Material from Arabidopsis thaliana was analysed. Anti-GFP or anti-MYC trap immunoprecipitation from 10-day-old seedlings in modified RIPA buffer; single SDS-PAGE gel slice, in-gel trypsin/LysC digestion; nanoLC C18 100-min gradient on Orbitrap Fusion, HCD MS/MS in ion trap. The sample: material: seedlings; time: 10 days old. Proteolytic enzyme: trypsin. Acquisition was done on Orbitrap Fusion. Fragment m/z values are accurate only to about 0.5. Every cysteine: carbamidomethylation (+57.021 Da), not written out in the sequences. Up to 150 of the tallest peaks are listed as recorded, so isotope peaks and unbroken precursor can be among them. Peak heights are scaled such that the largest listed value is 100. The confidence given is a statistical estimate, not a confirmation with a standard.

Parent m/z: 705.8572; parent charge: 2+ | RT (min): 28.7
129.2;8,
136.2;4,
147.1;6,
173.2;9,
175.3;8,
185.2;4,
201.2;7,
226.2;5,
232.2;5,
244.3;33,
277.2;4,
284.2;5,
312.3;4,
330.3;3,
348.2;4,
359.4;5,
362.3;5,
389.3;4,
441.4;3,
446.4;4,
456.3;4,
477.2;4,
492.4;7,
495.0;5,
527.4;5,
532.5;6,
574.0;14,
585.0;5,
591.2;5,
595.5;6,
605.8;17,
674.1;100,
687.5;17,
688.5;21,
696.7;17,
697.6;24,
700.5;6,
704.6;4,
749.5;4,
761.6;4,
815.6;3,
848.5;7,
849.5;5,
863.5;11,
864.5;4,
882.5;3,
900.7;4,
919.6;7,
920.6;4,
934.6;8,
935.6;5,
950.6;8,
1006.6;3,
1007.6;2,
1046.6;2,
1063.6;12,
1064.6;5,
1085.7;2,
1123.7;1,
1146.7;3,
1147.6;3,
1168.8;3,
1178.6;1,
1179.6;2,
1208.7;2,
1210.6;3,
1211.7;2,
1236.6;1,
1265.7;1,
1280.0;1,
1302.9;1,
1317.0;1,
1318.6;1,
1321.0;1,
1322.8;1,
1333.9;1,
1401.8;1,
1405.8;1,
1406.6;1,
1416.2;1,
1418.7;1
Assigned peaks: 175.3 is y1 +R, 232.2 is y2 +G, 492.4 is y4 +FL, 749.5 is y6 +KE, 863.5 is y7 +N, 934.6 is y8 +A, 1063.6 is y9 +E, 532.5 is y9^2, 605.8 is y10^2 +M[Oxidation], 201.2 is b2 +SL, 348.2 is b3 +M[Oxidation], 477.2 is b4 +E, 919.6 is b8, 1179.6 is b10 +FL, 1236.6 is b11 +G, 330.3 is b3-H2O, 173.2 is a2, 696.7 is precursor-H2O^2, 864.5 is y7 iso1, 920.6 is b8 iso1, 935.6 is y8 iso1, 1064.6 is y9 iso1
Proposed peptide: SLM[Oxidation]EANKEFLGR
Certainty: 0.99
Next best: none close
Mods: oxidation on M3
Chemical formula: C60H99N17O20S
Monoisotopic mass: 1409.6973 Da
Mass error: +1.8 ppm
Explained intensity: 29%
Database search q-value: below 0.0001
Precursor neutral mass: 1409.700 Da